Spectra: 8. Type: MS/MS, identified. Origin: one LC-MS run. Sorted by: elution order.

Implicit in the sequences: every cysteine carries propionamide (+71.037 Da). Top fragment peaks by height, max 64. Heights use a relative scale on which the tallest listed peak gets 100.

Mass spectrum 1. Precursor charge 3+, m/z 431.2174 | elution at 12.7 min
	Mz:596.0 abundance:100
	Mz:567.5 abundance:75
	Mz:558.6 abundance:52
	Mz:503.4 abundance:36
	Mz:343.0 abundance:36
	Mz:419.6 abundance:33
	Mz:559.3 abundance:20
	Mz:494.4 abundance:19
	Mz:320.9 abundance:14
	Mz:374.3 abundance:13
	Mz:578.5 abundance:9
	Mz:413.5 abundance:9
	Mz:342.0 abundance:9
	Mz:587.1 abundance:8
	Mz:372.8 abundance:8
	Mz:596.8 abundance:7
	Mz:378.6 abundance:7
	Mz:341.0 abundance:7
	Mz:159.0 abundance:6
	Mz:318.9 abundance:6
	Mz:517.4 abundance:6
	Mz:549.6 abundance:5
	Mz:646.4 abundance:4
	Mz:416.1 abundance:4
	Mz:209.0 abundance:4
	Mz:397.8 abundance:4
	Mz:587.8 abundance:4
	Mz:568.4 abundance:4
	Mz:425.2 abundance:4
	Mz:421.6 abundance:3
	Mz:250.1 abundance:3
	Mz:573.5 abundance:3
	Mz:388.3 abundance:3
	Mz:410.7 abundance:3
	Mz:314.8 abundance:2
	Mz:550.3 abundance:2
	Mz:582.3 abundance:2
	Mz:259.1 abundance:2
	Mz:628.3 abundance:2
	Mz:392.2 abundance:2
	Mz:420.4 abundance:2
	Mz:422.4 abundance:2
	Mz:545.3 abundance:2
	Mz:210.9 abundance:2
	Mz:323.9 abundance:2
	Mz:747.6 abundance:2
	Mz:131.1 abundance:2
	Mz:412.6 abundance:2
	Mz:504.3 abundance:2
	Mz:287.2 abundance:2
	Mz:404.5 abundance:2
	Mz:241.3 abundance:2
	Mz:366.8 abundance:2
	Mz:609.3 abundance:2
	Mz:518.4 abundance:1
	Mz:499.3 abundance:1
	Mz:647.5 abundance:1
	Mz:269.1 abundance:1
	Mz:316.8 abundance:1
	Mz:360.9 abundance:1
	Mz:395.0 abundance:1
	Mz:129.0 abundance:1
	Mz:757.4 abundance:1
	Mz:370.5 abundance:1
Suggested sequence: TGQEETEELKK (confidence 0.99)
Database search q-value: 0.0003; Observed mass: 1290.630 Da; Order not shown by the fragments: T6-E7, E8-K10
Interpreted peaks: 159.0 (b2), 374.3 (y6(2+)), 416.1 (b4), 494.4 (y8-H2O(2+)), 503.4 (y8(2+)), 517.4 (y4), 518.4 (y4 M+1), 567.5 (y9(2+)), 573.5 (b10(2+)), 596.0 (y10(2+))

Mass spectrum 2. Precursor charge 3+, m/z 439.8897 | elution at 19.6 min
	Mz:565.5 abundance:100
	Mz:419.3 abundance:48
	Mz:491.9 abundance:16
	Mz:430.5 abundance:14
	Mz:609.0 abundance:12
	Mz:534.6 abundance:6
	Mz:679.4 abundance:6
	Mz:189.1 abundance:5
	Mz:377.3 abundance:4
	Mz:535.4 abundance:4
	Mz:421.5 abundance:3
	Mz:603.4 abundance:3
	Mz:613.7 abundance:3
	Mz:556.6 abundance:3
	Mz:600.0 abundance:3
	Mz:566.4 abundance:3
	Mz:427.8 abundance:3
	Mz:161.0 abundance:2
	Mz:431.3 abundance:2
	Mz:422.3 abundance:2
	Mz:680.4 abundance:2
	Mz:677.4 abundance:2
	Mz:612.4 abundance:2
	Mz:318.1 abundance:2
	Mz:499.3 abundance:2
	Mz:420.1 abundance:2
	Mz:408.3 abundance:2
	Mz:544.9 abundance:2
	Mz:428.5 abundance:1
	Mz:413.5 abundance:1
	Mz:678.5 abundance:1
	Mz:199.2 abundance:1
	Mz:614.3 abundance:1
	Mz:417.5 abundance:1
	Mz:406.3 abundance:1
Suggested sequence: TSFGQNALQHSK (confidence 0.90)
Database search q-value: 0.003; Observed mass: 1316.647 Da; Order not shown by the fragments: G4-A7, L8-K12
Interpreted peaks: 161.0 (a2), 189.1 (b2), 491.9 (y9(2+)), 565.5 (y10(2+)), 609.0 (y11(2+)), 612.4 (y5)

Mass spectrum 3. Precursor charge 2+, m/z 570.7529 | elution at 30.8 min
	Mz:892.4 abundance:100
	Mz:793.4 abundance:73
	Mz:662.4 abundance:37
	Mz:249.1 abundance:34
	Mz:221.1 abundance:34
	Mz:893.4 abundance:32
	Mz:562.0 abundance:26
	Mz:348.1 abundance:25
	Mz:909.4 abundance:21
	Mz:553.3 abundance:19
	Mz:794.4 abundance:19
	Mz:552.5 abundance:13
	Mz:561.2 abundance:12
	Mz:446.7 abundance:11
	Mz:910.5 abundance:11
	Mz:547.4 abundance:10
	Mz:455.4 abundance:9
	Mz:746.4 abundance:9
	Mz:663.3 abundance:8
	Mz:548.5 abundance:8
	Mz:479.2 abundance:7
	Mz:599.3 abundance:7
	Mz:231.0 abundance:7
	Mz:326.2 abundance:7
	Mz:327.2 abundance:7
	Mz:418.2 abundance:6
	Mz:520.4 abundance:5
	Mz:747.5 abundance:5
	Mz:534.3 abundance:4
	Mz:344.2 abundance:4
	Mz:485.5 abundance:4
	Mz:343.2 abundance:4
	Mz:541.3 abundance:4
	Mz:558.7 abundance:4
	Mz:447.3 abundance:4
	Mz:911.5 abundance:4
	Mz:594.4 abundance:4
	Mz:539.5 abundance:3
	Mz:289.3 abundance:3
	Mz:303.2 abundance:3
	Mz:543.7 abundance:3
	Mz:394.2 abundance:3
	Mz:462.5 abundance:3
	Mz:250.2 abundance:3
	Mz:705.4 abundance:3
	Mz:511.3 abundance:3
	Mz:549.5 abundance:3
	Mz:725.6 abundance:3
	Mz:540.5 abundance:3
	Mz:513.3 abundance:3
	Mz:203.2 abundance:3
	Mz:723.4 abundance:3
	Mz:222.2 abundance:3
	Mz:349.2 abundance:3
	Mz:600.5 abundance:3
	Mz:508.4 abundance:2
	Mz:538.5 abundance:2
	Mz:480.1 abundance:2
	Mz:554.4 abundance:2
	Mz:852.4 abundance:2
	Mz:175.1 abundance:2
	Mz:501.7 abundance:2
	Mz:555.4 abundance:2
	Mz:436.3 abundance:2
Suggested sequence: TFVMDEENR (confidence 0.99)
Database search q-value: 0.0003; Observed mass: 1139.491 Da; Order not shown by the fragments: T1-F2
Interpreted peaks: 175.1 (y1), 221.1 (a2), 249.1 (b2), 289.3 (y2), 348.1 (b3), 418.2 (y3), 446.7 (y7(2+)), 479.2 (b4), 480.1 (b4 M+1), 547.4 (y4), 562.0 (prec-H2O(2+)), 594.4 (b5), 662.4 (y5), 663.3 (y5 M+1), 705.4 (b6-H2O), 723.4 (b6), 793.4 (y6), 794.4 (y6 M+1), 852.4 (b7), 892.4 (y7), 893.4 (y7 M+1)

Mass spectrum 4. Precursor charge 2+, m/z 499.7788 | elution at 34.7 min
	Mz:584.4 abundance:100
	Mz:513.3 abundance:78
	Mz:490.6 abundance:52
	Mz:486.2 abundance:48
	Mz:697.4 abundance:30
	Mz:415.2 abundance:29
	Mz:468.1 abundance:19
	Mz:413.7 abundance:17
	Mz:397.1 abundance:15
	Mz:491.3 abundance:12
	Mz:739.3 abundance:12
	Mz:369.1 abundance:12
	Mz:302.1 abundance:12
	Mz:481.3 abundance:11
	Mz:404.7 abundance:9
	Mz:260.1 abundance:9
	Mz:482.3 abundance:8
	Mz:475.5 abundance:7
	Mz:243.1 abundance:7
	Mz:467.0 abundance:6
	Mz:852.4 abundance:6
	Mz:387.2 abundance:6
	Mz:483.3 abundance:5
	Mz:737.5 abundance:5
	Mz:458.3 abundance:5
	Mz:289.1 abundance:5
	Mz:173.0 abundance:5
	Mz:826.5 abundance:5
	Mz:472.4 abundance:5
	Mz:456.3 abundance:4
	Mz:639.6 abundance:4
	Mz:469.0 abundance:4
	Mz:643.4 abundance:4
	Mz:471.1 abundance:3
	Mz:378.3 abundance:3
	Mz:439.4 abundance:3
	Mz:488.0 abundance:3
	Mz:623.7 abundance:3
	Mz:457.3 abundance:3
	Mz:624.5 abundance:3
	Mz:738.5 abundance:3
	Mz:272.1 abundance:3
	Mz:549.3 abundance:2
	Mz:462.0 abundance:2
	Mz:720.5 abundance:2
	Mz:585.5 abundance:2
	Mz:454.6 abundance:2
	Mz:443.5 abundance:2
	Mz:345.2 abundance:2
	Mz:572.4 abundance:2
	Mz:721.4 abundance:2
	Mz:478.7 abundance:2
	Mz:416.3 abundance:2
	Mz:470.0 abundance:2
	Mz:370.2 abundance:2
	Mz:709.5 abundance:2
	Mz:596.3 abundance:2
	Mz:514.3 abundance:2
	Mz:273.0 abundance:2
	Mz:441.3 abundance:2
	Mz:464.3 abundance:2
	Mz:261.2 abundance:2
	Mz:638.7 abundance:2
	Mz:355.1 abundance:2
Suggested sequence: GDELAPGVLK (confidence 0.99)
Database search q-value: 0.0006; Observed mass: 997.543 Da; Order not shown by the fragments: G1-D2, P6-V8
Interpreted peaks: 173.0 (b2), 260.1 (y2), 302.1 (b3), 387.2 (a4), 397.1 (b4-H2O), 404.7 (y8-H2O(2+)), 413.7 (y8(2+)), 415.2 (b4), 468.1 (b5-H2O), 469.0 (b5-H2O M+1), 486.2 (b5), 490.6 (prec-H2O(2+)), 513.3 (y5), 514.3 (y5 M+1), 584.4 (y6), 585.5 (y6 M+1), 697.4 (y7), 739.3 (b8), 826.5 (y8), 852.4 (b9)

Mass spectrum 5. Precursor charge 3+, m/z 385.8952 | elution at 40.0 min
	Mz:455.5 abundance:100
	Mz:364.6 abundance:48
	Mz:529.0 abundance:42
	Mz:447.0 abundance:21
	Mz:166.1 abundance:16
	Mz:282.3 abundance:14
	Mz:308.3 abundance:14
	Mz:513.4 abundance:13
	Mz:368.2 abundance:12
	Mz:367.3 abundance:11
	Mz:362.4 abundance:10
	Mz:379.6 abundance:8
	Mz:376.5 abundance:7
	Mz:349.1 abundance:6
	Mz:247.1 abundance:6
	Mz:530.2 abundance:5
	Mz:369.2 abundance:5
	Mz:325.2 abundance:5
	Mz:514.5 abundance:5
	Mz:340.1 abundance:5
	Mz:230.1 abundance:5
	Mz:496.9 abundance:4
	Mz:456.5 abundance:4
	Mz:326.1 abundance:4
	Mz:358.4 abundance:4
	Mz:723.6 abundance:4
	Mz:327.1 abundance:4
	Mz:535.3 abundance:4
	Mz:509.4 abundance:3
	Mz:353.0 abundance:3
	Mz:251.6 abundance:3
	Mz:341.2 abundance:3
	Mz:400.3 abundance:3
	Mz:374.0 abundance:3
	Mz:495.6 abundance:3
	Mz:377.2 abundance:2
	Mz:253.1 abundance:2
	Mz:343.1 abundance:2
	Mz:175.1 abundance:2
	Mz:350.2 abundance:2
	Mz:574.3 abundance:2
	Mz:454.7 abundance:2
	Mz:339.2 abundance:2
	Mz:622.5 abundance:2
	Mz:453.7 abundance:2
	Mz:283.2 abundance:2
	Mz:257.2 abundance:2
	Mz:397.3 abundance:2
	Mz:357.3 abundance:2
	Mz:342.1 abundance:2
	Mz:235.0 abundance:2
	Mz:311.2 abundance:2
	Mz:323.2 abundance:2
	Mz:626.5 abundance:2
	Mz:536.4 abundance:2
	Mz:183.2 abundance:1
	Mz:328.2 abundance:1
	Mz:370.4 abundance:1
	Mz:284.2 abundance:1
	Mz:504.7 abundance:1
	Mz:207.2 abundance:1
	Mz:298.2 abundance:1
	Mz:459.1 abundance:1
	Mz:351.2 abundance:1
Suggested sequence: VM(+15.99)WPIIRPK (confidence 0.99)
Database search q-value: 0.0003; Observed mass: 1154.664 Da; Order not shown by the fragments: P4-I5, R7-K9
Interpreted peaks: 247.1 (b2), 362.4 (y6(2+)), 400.3 (y3), 455.5 (y7(2+)), 513.4 (y4), 514.5 (y4 M+1), 529.0 (y8(2+)), 723.6 (y6)

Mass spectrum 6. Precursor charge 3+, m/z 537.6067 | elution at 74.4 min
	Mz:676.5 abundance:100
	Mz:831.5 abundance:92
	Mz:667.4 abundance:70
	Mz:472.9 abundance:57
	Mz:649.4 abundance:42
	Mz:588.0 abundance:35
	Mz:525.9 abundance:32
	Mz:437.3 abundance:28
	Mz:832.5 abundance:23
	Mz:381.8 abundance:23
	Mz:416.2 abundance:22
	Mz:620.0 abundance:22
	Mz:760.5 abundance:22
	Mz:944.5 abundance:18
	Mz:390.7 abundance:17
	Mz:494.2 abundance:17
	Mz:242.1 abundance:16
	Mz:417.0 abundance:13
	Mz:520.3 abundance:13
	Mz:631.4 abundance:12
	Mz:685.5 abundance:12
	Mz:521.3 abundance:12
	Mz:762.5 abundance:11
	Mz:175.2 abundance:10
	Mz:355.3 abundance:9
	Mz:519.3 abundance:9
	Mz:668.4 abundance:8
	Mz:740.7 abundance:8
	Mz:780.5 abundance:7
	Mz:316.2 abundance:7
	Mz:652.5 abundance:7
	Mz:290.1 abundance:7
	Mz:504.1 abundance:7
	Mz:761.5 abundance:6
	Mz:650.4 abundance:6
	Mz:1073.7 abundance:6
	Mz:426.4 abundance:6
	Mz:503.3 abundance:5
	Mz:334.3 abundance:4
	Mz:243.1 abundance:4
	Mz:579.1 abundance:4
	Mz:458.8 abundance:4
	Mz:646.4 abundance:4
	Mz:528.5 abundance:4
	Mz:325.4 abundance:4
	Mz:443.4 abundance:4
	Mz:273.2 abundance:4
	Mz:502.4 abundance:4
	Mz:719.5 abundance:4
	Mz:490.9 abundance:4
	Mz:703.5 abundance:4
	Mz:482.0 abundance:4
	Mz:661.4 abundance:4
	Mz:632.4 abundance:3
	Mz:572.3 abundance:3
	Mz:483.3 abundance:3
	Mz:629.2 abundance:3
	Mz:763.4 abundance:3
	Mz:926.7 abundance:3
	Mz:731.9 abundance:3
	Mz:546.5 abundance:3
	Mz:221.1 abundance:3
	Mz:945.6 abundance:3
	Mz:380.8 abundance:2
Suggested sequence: IQIFEEAIETFDR (confidence 0.99)
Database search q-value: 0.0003; Observed mass: 1609.798 Da; Order not shown by the fragments: I1-Q2
Interpreted peaks: 175.2 (y1), 242.1 (b2), 273.2 (y2-NH3), 290.1 (y2), 334.3 (y5(2+)), 355.3 (b3), 380.8 (b6(2+)), 381.8 (y6-H2O(2+)), 390.7 (y6(2+)), 416.2 (b7(2+)), 426.4 (y7(2+)), 437.3 (y3), 472.9 (b8(2+)), 490.9 (y8(2+)), 502.4 (b4), 520.3 (y4-H2O), 588.0 (b10(2+)), 620.0 (y10-H2O(2+)), 631.4 (b5), 632.4 (b5 M+1), 649.4 (y5-H2O), 650.4 (y5-H2O M+1), 652.5 (b11-H2O(2+)), 661.4 (b11(2+)), 667.4 (y5), 668.4 (y5 M+1), 676.5 (y11-H2O(2+)), 685.5 (y11(2+)), 760.5 (b6), 761.5 (b6 M+1), 780.5 (y6), 831.5 (b7), 832.5 (b7 M+1), 944.5 (b8), 945.6 (b8 M+1), 1073.7 (b9)

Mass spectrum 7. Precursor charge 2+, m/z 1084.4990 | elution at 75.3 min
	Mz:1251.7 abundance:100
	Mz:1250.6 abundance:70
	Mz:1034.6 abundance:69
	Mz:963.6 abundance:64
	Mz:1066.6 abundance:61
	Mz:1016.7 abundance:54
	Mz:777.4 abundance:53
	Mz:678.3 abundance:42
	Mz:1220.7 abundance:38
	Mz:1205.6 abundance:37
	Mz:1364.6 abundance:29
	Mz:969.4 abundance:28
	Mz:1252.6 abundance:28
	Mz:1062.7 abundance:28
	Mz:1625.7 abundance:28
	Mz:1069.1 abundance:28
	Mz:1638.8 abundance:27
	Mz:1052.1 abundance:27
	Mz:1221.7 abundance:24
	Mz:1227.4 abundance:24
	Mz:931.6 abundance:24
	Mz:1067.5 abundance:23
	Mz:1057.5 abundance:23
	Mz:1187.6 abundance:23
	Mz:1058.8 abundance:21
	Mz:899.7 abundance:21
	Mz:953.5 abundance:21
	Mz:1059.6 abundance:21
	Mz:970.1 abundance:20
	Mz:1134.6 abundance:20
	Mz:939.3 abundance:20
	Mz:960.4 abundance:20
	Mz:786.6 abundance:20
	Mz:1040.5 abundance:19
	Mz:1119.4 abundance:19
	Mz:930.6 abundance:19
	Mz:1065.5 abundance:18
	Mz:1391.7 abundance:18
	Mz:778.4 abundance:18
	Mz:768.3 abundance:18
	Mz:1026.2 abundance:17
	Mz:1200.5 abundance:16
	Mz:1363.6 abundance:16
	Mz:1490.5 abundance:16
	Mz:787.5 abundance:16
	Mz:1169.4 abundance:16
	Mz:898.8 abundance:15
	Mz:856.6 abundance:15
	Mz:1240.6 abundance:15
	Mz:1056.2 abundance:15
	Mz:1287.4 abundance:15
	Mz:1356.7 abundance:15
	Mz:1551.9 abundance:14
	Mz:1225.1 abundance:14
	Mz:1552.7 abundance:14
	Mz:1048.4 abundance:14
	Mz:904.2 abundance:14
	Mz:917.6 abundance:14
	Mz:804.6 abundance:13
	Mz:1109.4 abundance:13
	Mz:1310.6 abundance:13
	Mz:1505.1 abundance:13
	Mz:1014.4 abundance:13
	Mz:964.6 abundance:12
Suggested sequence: TEWISDDTWAWVTSSIDR (confidence 0.90)
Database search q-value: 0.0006; Observed mass: 2166.983 Da; Order not shown by the fragments: T1-I4, D6-T8, T13-R18
Interpreted peaks: 678.3 (y6), 777.4 (y7), 778.4 (y7 M+1), 963.6 (y8), 964.6 (y8 M+1), 1034.6 (y9), 1134.6 (b9), 1187.6 (b10-H2O), 1205.6 (b10), 1220.7 (y10), 1221.7 (y10 M+1), 1363.6 (a11), 1391.7 (b11), 1551.9 (y13), 1552.7 (y13 M+1), 1638.8 (y14)

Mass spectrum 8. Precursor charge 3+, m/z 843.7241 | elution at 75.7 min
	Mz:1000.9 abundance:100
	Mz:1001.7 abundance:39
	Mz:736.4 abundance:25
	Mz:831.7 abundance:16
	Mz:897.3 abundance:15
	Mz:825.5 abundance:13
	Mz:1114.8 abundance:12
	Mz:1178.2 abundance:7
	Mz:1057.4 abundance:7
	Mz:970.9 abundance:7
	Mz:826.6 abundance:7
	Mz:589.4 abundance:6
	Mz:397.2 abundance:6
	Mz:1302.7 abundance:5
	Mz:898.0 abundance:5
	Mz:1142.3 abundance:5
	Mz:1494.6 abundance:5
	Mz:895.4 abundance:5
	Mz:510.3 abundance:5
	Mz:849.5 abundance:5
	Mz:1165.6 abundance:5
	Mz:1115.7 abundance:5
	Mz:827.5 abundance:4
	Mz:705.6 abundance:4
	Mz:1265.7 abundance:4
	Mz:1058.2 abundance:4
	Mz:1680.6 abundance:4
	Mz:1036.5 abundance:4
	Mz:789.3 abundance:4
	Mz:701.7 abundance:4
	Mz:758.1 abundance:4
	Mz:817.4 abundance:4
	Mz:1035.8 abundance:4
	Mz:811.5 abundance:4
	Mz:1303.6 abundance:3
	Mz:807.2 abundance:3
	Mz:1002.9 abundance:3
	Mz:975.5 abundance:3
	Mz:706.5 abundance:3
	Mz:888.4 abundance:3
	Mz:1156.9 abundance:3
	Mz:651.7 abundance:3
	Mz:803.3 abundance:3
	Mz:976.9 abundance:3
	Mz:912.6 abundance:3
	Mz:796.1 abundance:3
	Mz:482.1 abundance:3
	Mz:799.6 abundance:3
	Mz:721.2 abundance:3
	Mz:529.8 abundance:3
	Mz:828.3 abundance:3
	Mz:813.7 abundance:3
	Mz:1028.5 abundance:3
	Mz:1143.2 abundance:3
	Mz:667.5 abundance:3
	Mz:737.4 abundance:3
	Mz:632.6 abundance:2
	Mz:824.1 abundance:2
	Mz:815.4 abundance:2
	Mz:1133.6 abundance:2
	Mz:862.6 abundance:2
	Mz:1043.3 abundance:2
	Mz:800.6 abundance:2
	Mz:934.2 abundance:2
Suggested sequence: VYGWEATTQEVDDWIFDDIAR (confidence 0.99)
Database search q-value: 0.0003; Observed mass: 2528.150 Da; Order not shown by the fragments: V1-A6, D12-W14, D18-A20
Interpreted peaks: 589.4 (y5), 736.4 (y6), 737.4 (y6 M+1), 811.5 (y13(2+)), 831.7 (y7-H2O or b14-H2O(2+)), 849.5 (y7), 897.3 (b15(2+)), 912.6 (y15(2+)), 1028.5 (b17(2+)), 1036.5 (b9), 1165.6 (b10), 1178.2 (b20(2+)), 1265.7 (y10)

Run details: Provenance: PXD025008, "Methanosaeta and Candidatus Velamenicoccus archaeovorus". Recorded for this sample: run type: fraction series; organism: Methanosaeta and Candidatus Velamenicoccus archaeovorus (enrichment culture); material: cells; medium: methanogenic medium with limonene as carbon source; fraction: gel slice 02. Protease: trypsin. Fragmentation was carried out by CID, with LTQ Orbitrap Velos as the instrument. Fragment tolerance: 0.5 m/z.